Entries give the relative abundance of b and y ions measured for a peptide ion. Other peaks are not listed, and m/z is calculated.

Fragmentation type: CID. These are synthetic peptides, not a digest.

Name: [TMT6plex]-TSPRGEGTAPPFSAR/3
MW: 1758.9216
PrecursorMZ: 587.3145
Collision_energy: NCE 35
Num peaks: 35
175.119 12 y1
246.156 3 y2
289.158 7 y5++
331.218 7 b1
333.188 4 y3
336.206 31 b4++
337.685 35 y6++
364.716 12 b5++
373.203 3 y7++
418.250 28 b2
429.238 100 b6++
457.748 9 b7++
480.257 12 y4
508.272 26 b8++
515.303 7 b3
516.759 4 y10++
543.791 99 b9++
577.309 87 y5
592.317 15 b10++
640.843 13 b11++
671.404 6 b4
674.362 100 y6
714.378 75 b12++
715.363 34 y14++
728.425 7 b5
745.399 28 y7
757.894 44 b13++
793.412 66 b14++
846.447 7 y8
903.468 40 y9
1015.537 3 b8
1032.511 3 y10
1086.574 9 b9
1089.532 24 y11
1183.627 1 b10

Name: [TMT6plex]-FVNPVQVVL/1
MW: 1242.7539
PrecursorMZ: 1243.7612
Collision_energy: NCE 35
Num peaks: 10
377.239 3 b1
476.307 9 b2
590.350 31 b3
654.419 1 y6
687.403 9 b4
768.461 1 y7
786.471 24 b5
914.530 67 b6
1013.598 100 b7
1112.667 100 b8

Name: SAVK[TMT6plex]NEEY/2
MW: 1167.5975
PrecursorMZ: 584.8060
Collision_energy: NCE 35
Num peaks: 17
182.081 3 y1
258.145 4 b3
311.124 6 y2
365.226 3 b5++
429.748 11 b6++
440.166 2 y3
456.237 4 y5++
494.269 100 b7++
505.771 34 y6++
541.290 9 y7++
554.209 20 y4
615.403 23 b4
729.446 8 b5
858.488 32 b6
911.467 15 y5
987.531 4 b7
1010.536 3 y6

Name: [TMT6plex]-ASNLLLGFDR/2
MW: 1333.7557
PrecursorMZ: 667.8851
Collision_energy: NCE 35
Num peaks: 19
290.146 3 y2
301.207 17 b1
360.706 4 y6++
388.239 10 b2
437.214 3 y3
474.269 8 y8++
494.236 26 y4
502.282 31 b3
607.320 23 y5
615.366 60 b4
720.404 22 y6
728.450 93 b5
833.488 14 y7
841.534 70 b6
898.556 34 b7
947.531 13 y8
1034.563 40 y9
1045.624 14 b8
1160.651 100 b9

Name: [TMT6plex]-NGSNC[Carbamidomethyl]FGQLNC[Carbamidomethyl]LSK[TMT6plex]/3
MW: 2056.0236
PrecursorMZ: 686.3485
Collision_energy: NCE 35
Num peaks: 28
232.158 6 y2++
288.700 3 y3++
344.213 5 b1
368.715 4 y4++
376.276 53 y1
401.235 3 b2
425.736 10 y5++
463.308 100 y2
482.278 6 y6++
488.267 4 b3
546.308 12 y7++
574.818 19 y8++
576.392 51 y3
602.310 10 b4
648.353 15 y9++
728.368 11 y10++
736.422 31 y4
762.340 21 b5
785.389 18 y11++
828.905 10 y12++
850.465 47 y5
857.416 10 y13++
909.409 16 b6
963.549 9 y6
966.430 10 b7
1094.489 18 b8
1207.573 14 b9
1321.616 5 b10

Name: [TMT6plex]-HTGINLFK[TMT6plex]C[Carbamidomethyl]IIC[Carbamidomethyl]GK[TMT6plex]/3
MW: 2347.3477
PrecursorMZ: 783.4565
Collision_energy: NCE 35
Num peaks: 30
367.229 17 b1
376.276 37 y1
433.297 20 y2
468.277 9 b2
490.267 26 y6++
506.793 2 b7++
525.298 7 b3
593.328 43 y3
638.382 15 b4
668.896 15 y7++
685.421 41 b8++
706.412 41 y4
742.430 33 y8++
752.425 70 b5
765.437 67 b9++
798.972 7 y9++
819.496 15 y5
821.979 61 b10++
855.994 35 y10++
865.509 9 b6
878.521 50 b11++
912.536 15 y11++
941.046 59 y12++
958.536 15 b12++
979.527 26 y6
987.047 4 b13++
991.570 100 y13++
1012.578 9 b7
1336.785 11 y7
1483.853 2 y8

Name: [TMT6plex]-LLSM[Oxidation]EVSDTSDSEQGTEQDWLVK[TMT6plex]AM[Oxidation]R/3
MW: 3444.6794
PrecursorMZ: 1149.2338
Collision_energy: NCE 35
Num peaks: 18
543.370 67 b3
574.844 67 y7++
819.448 11 b5
839.943 11 y12++
918.517 22 b6
1012.009 100 y15++
1113.039 78 y17++
1120.576 44 b8
1163.563 44 y18++
1221.623 11 b9
1264.592 22 y20++
1314.126 22 y21++
1423.682 56 b11
1495.682 22 y24++
1527.255 11 b23++
1552.224 11 y25++
1636.291 11 b25++
1639.757 11 b13

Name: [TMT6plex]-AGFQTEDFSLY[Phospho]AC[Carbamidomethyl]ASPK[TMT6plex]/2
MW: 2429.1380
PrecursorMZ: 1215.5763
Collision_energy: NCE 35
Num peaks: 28
358.229 1 b2
376.276 12 y1
473.328 47 y2
505.297 7 b3
560.361 12 y3
631.398 8 y4
633.356 14 b4
734.403 9 b5
791.428 14 y5
862.465 20 y6
863.446 23 b6
978.473 100 b7
1036.966 2 y15++
1065.476 2 y16++
1105.495 14 y7
1125.541 29 b8
1305.611 18 y9
1325.657 14 b10
1452.680 50 y10
1567.707 12 y11
1568.687 20 b11
1639.724 9 b12
1696.749 2 y12
1797.797 8 y13
1799.755 8 b13
1870.792 11 b14
1925.855 1 y14
1957.824 6 b15

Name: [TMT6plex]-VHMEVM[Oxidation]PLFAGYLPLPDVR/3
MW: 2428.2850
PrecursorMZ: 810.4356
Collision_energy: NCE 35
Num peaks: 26
274.187 7 y2
363.694 2 b4++
405.248 1 y7++
413.228 5 b5++
466.298 3 b2
486.267 26 y4
535.272 7 b7++
591.814 29 b8++
599.351 2 y5
665.348 50 b9++
696.404 97 y6
700.867 49 b10++
726.381 4 b4
729.378 61 b11++
825.449 7 b5
867.451 100 b13++
915.978 1 b14++
916.984 2 y16++
972.484 54 b6
1029.573 32 y9
1078.560 5 b17++
1100.610 20 y10
1128.094 1 b18++
1182.621 3 b8
1247.678 10 y11
1457.748 3 b11

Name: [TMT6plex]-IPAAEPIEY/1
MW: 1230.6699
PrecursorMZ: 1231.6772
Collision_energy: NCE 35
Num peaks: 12
343.254 3 b1
440.307 2 b2
511.344 11 b3
521.261 23 y4
582.381 18 b4
650.303 2 y5
711.424 100 b5
721.340 1 y6
808.477 6 b6
889.430 95 y8
921.561 20 b7
1050.603 64 b8

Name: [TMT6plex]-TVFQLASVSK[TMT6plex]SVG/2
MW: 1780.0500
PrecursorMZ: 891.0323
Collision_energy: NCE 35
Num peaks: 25
331.218 18 b1
403.253 2 y6++
430.286 26 b2
446.769 2 y7++
538.829 2 y9++
577.355 25 b3
619.398 17 y4
676.393 3 y11++
705.413 60 b4
706.430 82 y5
725.927 8 y12++
760.466 57 b10++
803.982 100 b11++
805.498 39 y6
818.497 71 b5
853.516 81 b12++
963.567 57 y8
976.567 18 b7
1075.635 8 b8
1076.651 42 y9
1162.667 11 b9
1204.710 20 y10
1351.778 28 y11
1450.847 13 y12
1606.957 2 b11

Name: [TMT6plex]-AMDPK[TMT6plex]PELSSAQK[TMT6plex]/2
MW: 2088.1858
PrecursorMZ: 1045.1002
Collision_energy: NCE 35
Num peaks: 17
376.276 1 y1
432.248 2 b2
504.334 1 y2
547.275 26 b3
575.371 1 y3
662.403 2 y4
723.440 1 y9++
749.435 3 y5
771.966 100 y10++
829.480 1 y11++
857.466 1 b12++
862.520 4 y6
895.000 2 y12++
1001.585 6 b5
1088.615 21 y8
1227.681 1 b7
1542.926 28 y10

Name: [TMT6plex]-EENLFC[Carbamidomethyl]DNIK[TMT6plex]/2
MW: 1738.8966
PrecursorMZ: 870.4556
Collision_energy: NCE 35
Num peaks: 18
359.213 12 b1
376.276 30 y1
488.255 18 b2
489.360 12 y2
602.298 30 b3
603.403 100 y3
715.382 32 b4
718.430 12 y4
862.451 19 b5
878.460 10 y5
1022.481 7 b6
1025.529 32 y6
1137.508 91 b7
1138.613 45 y7
1251.551 17 b8
1252.656 25 y8
1364.635 22 b9
1381.698 11 y9